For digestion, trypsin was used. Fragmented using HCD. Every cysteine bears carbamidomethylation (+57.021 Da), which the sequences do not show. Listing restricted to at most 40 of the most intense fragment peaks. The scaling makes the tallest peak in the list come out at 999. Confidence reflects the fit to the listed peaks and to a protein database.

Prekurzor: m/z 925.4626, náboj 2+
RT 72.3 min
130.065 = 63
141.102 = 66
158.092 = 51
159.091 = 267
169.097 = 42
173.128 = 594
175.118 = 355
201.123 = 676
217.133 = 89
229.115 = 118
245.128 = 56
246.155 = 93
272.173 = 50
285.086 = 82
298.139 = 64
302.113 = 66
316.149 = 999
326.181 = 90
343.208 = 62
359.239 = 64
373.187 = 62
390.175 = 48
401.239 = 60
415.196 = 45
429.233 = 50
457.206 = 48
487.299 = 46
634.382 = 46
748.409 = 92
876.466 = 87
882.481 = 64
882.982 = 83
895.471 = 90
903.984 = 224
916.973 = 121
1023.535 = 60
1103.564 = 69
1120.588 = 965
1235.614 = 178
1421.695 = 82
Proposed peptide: SLDLWDPFQNFQLAR - very high
PTMs: none | Theoretical neutral mass: 1848.9159 Da | Bond coverage: 12 of 14 | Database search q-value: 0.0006 | Precursor neutral mass: 1848.911 Da | Order not fixed by the main ion series: S1-L2, N10-F11
Peak annotations:
130.065 = 63 <unassigned>
141.102 = 66 <unassigned>
158.092 = 51 <y1-NH3>
159.091 = 267 <imm. W>
169.097 = 42 <unassigned>
173.128 = 594 <a2>
175.118 = 355 <y1>
201.123 = 676 <b2>
217.133 = 89 <internal PF-CO>
229.115 = 118 <internal LD>
245.128 = 56 <internal PF>
246.155 = 93 <y2>
272.173 = 50 <unassigned>
285.086 = 82 <unassigned>
298.139 = 64 <b3-H2O>
302.113 = 66 <internal WD>
316.149 = 999 <b3>
326.181 = 90 <unassigned>
343.208 = 62 <unassigned>
359.239 = 64 <y3>
373.187 = 62 <internal PFQ>
390.175 = 48 <internal FQN>
401.239 = 60 <a4>
415.196 = 45 <internal DLW>
429.233 = 50 <b4>
457.206 = 48 <unassigned>
487.299 = 46 <y4>
634.382 = 46 <unassigned>
748.409 = 92 <y6>
876.466 = 87 <y7>
882.481 = 64 <unassigned>
882.982 = 83 <unassigned>
895.471 = 90 <unassigned>
903.984 = 224 <unassigned>
916.973 = 121 <unassigned>
1023.535 = 60 <y8>
1103.564 = 69 <y9-NH3>
1120.588 = 965 <y9>
1235.614 = 178 <y10>
1421.695 = 82 <y11>